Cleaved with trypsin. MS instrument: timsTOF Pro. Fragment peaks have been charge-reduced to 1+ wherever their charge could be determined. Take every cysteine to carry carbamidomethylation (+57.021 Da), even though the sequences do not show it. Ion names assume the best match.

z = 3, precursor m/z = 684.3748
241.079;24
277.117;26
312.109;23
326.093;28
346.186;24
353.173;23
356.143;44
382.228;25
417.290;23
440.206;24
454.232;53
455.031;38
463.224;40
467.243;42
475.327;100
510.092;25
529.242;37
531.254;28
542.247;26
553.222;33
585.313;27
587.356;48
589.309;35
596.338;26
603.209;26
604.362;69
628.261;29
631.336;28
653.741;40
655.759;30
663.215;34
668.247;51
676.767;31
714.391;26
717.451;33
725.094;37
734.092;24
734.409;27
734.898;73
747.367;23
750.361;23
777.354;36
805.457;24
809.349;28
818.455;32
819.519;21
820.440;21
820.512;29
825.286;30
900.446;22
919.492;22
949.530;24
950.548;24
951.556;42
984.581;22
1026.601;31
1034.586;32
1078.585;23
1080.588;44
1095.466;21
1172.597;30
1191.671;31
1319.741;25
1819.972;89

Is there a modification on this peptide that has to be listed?
No.

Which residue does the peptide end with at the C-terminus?
K, lysine.

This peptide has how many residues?
17 residues long.

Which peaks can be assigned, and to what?
y4 at 475.327, y5 at 604.362, y6 at 717.451, y8 at 949.530, y9 at 1078.585, y10 at 1191.671, y10++ at 596.338, y11 at 1319.741, y15-NH3 at 1819.972, b4-H2O at 454.232, b6-H2O at 714.391

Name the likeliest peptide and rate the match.
TLQEIFQIEMTIESIKK [near certain, 99%]

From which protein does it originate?
Tektin-3 (Tekt3, Q6X6Z7), residues 368 to 384.

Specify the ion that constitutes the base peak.
m/z 475.327, ion y4, the last 4 residues (SIKK), charge 1+.